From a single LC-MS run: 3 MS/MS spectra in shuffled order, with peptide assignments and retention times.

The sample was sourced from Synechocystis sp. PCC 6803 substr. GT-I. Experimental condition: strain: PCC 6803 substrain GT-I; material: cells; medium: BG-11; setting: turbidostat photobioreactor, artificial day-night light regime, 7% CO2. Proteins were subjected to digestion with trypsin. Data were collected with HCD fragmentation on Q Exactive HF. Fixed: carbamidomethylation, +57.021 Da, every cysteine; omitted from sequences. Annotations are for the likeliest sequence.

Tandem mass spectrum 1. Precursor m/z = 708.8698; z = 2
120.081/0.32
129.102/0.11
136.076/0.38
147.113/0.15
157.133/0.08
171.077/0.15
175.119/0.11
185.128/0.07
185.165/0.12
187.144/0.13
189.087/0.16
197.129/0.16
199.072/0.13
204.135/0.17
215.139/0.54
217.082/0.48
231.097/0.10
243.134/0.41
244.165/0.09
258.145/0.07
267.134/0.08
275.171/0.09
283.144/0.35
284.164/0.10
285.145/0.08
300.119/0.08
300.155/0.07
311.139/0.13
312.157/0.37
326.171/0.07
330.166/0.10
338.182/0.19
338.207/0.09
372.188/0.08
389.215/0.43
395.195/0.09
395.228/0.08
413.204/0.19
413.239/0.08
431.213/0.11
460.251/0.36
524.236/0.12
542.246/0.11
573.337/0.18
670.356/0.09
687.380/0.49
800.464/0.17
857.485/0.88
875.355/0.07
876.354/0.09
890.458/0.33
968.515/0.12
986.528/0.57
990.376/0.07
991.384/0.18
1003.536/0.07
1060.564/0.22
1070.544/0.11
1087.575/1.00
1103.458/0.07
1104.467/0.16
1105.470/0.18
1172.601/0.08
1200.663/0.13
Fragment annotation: y1+ +K 147.11, y2+ +Q 275.17, y3+ +N 389.22, y4+ +A 460.25, y5+ +L 573.34, y6+ +N 687.38, y7+ +I 800.46, y8+ +G 857.49, y9+ +E 986.53, y10+ +T 1087.58, y11+ +I 1200.66, b2+ +N[Deamidated]T 217.08, b3+ +I 330.17, b4+ +T 431.21, y1-H2O+ 129.10, y2-NH3+ 258.15, y3-NH3+ 372.19, y6-NH3+ 670.36, y9-H2O+ 968.52, y10-NH3+ 1070.54, b2-H2O+ 199.07, b3-H2O+ 312.16, b4-H2O+ 413.20, b5-H2O+ 542.25, a2+ 189.09, int LA-CO 157.13, int LA 185.13, int TI-CO 187.14, int TI-H2O 197.13, int TI 215.14, int TE 231.10, int EGI 300.16
Putative IDs:
1) N[Deamidated]TITEGINLANQK: 98%
Elution time: 43.4 minutes

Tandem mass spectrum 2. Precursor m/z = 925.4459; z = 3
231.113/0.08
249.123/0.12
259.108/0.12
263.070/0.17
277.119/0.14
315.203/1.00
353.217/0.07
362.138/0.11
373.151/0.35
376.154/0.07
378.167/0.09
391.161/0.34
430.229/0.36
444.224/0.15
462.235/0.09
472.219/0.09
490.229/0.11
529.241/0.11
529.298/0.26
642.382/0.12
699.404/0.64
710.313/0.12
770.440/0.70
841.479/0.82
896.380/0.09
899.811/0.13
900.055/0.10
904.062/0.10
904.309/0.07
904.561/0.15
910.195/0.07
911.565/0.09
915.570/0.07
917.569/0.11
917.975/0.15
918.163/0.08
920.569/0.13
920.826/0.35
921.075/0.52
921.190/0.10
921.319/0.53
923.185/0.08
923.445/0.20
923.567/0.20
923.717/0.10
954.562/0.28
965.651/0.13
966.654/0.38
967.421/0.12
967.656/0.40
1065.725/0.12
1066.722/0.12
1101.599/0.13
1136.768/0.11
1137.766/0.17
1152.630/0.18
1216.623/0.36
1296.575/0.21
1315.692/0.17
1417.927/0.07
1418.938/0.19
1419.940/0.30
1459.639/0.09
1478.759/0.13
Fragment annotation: y3+ +PAK 315.20, y4+ +D 430.23, y5+ +V 529.30, y6+ +I 642.38, y7+ +G 699.40, y8+ +A 770.44, y9+ +A 841.48, y10+ +L 954.56, y11+ +M[Oxidation] 1101.60, y12+ +D 1216.62, y13+ +V 1315.69, y14+ +Y 1478.76, b2+ +EF 277.12, b3+ +N 391.16, b4+ +V 490.23, b6+ +GY 710.31, b8+ +N[Deamidated]A 896.38, b9+ +A 967.42, b12+ +SLE 1296.58, b13+ +Y 1459.64, y12-CH4SO+ 1152.63, b2-H2O+ 259.11, b3-H2O+ 373.15, b4-H2O+ 472.22, b5-H2O+ 529.24, a2+ 249.12, a4+ 462.24, int DM[Oxidation] 263.07, int VDM[Oxidation] 362.14, int DM[Oxidation]L 376.15, int YVD 378.17
Putative IDs:
1) EFNVGYN[Deamidated]AASLEYVDM[Oxidation]LAAGIVDPAK: 95%
Elution time: 75.9 minutes

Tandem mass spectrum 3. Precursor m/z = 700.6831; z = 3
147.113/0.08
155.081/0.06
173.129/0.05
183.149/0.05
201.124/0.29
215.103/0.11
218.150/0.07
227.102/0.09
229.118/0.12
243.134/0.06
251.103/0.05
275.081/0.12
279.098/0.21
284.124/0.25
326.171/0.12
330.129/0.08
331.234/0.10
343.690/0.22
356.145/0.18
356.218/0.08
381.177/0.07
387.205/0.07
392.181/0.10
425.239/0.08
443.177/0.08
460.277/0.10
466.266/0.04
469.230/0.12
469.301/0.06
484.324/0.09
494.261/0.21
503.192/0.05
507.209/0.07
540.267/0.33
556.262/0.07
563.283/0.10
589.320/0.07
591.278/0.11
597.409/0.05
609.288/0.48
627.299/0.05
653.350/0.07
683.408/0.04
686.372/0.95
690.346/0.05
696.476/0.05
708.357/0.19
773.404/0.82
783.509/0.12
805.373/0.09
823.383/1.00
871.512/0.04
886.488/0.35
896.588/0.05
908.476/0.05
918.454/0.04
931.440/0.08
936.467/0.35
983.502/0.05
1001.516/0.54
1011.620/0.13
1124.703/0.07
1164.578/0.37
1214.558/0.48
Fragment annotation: y1+ +K 147.11, y2+ +A 218.15, y3+ +L 331.23, y4+ +E 460.28, y5+ +E 589.32, y6+ +P 686.37, y6++ 343.69, y7+ +S 773.40, y7++ 387.21, y8+ +L 886.49, y9+ +D 1001.52, y10+ +Y 1164.58, b2+ +PG 155.08, b3+ +E 284.12, b4+ +P 381.18, b5+ +L 494.26, b6+ +D 609.29, b7+ +V 708.36, b8+ +D 823.38, b9+ +I 936.47, b11+ +YD 1214.56, y2-NH3+ 201.12, y9-H2O+ 983.50, b6-H2O+ 591.28, b7-H2O+ 690.35, b8-H2O+ 805.37, b9-H2O+ 918.45, a5+ 466.27, a9+ 908.48, int DV 215.10, int EP 227.10, int LD 229.12, int EL 243.13, int YD-CO 251.10, int YD 279.10, int PLD 326.17, int DVD 330.13, int PEE 356.15, int DIY 392.18, int PLDV 425.24, int SPEE 443.18, int PEEL 469.23, int DIYD 507.21, int PLDVD 540.27, int PLDVDI 653.35
Putative IDs:
1) PGEPLDVDIYDLSPEELAK: 99%
Elution time: 60.5 minutes